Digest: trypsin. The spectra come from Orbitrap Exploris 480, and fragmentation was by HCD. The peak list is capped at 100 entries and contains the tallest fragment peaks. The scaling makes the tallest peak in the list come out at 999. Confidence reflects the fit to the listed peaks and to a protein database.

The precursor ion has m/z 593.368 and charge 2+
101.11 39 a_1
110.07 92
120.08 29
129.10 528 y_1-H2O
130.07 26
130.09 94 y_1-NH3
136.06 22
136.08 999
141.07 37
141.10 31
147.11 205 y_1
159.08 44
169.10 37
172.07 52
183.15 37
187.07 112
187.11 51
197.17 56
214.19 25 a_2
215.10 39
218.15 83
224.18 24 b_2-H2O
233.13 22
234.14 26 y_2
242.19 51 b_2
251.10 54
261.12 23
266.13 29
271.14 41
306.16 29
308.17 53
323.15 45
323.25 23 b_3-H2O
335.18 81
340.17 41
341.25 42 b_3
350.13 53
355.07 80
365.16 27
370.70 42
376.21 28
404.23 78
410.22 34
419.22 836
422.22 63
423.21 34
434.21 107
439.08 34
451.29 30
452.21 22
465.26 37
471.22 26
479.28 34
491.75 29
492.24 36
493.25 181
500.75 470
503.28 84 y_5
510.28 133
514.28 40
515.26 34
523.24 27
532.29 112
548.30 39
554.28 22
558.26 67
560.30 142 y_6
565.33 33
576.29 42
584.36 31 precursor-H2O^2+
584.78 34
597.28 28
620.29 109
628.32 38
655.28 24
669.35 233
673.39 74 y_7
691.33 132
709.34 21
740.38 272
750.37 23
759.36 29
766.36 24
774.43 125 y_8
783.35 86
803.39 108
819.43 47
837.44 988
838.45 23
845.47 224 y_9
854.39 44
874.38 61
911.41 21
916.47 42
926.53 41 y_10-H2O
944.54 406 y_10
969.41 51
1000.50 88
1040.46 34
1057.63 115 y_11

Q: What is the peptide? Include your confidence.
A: KIVATLGPATSK, firm, 99%

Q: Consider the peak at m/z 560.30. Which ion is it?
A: The peak at m/z 560.30 is y_6: the last 6 residues (GPATSK), charge 1+.

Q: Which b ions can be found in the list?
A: b2 and b3.

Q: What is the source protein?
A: Pyruvate kinase (Celly_1256, F0RGQ5, Cellulophaga lytica), residues 8 to 19.